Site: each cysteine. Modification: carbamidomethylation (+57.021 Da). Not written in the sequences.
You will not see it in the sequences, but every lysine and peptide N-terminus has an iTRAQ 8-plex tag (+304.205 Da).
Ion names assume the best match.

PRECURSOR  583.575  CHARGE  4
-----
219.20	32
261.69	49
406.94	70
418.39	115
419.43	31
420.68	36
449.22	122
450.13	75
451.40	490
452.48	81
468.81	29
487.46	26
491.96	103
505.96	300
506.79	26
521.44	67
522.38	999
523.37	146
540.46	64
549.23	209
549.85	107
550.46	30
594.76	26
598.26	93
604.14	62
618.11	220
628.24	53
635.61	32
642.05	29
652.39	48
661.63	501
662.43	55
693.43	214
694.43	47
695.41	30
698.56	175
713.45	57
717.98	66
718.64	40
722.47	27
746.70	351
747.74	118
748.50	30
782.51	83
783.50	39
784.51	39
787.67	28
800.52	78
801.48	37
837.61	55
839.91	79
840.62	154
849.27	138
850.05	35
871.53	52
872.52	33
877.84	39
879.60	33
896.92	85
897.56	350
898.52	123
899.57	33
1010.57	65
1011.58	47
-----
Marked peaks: 451.40 y1; 522.38 y2; 635.61 y3; 722.47 y4; 837.61 y5; 468.81 y6^2; 618.11 y9^2; 661.63 y10^2; 717.98 y11^2; 746.70 y12^2; 418.39 b1; 693.43 b3; 897.56 b5; 1010.57 b6; 505.96 b6^2; 698.56 b10^2; 849.27 b13^2; 879.60 b5-18; 452.48 y1 M+1; 523.37 y2 M+1; 694.43 b3 M+1; 898.52 b5 M+1; 1011.58 b6 M+1
Candidate: LCDFGISGQLVDSIAK
Confidence in the match: almost certain
PTMs: only the fixed ones
Intensity explained: 65%
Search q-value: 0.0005
Source protein: mitogen-activated protein kinase kinase (Map2k4, A0ABK0L269)
Residues: 281-296
Neutral mass: 2330.271 Da

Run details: The biological source of the sample is Rattus rattus. Proteolysis: trypsin. Peptides were fragmented with CID and the spectra were recorded on LTQ Orbitrap Velos. Expect fragment mass errors of up to 0.5 m/z.